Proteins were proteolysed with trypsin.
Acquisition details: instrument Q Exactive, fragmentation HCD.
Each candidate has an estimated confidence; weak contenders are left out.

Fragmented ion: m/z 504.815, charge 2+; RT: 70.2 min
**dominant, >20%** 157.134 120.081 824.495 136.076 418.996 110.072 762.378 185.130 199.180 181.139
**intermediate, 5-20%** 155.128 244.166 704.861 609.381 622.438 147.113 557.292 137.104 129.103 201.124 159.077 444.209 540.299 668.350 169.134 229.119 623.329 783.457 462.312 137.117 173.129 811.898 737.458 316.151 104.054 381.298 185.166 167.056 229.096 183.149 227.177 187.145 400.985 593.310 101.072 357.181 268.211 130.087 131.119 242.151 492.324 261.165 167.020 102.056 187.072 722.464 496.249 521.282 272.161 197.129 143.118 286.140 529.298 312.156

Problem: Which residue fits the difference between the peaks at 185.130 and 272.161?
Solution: The match is serine (S): gap 87.031, residue mass 87.032.

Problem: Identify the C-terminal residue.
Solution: Lysine, i.e. K.

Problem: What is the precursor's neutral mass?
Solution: Applying (m/z − 1.00728) × 2 yields 1007.615 Da.

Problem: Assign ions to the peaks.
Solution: [(155.128, "y1+"), (268.211, "y2+"), (381.298, "y3+"), (622.438, "y5+"), (737.458, "y6+"), (824.495, "y7+"), (185.130, "b2+"), (272.161, "b3+"), (137.117, "y1-H2O+"), (492.324, "y4-NH3+"), (157.134, "a2+"), (244.166, "a3+"), (316.151, "internal-LSD"), (444.209, "internal-SDLQ"), (101.072, "Q immonium")]

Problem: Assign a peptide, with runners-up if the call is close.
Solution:
1. ALSDLQLIK[Label:13C(6)15N(2)] | secure